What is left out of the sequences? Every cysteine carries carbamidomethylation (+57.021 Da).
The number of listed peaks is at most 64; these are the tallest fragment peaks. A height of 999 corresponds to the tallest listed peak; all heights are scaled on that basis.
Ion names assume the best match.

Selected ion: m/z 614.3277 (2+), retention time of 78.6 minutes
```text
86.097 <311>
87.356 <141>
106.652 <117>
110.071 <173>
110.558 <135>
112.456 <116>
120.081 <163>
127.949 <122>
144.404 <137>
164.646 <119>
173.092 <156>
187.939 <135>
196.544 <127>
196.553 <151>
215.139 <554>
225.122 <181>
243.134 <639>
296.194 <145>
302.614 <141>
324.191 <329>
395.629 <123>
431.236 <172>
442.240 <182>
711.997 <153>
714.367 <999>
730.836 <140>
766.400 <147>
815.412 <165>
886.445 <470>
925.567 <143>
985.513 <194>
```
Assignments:
431.236: y4
714.367: y6 +PW
815.412: y7 +T
886.445: y8 +A
985.513: y9 +V
243.134: b2 +EL
225.122: b2-18
324.191: b3-18
215.139: a2
173.092: internal AT
86.097: immonium L/I
Possible peptides:
  ELVATPWNAAR (0.99)
Mods: none; Monoisotopic mass: 1226.6408 Da; Matched intensity: 60%; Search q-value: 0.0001; Taxon: Sparus aurata; Neutral mass: 1226.641 Da

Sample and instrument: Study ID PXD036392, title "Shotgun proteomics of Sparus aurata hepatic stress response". The biological source of the sample is Sparus aurata. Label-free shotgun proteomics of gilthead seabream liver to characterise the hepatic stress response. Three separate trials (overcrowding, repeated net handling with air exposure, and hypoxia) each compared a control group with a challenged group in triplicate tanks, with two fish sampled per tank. Conditions of this sample: material: liver; trial: net handling; time: 45 days. The protease here was trypsin. The spectra were recorded on Q Exactive.